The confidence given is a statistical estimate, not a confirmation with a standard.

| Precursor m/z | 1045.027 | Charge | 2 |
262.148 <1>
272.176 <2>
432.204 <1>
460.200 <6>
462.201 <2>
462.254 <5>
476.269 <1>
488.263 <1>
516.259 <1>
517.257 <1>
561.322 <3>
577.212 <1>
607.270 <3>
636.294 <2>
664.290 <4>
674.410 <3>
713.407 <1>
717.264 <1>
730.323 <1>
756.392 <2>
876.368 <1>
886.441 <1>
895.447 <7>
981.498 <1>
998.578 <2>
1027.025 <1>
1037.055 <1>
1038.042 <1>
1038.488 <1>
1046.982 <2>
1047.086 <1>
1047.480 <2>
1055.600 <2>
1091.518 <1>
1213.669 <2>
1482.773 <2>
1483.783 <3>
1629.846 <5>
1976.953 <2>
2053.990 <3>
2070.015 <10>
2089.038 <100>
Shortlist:
1. IWC(+57.02)FGPDGTGPNLLVDVTK, probability 80%
2. IWC(+57.02)FGPDGTGPNILVDVTK, probability 20%
The sequence fits with Ile and with Leu.
Neutral mass: 2088.039 Da
Labelled peaks (best match): a2+ at 272.176, a3+ at 432.204, b3+ at 460.200, y4+ at 462.254, y5+ at 561.322, b4+ at 607.270, a5+ at 636.294, b5+ at 664.290, y6+ at 674.410, b7+ at 876.368, y17-H2O++ at 886.441, y17++ at 895.447, y9+ at 998.578, y10+ at 1055.600, y12+ at 1213.669, y15+ at 1482.773, y15+ isotope at 1483.783, y16+ at 1629.846, prec+ at 2089.038

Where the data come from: Digestion was done with trypsin. MS instrument: timsTOF Pro.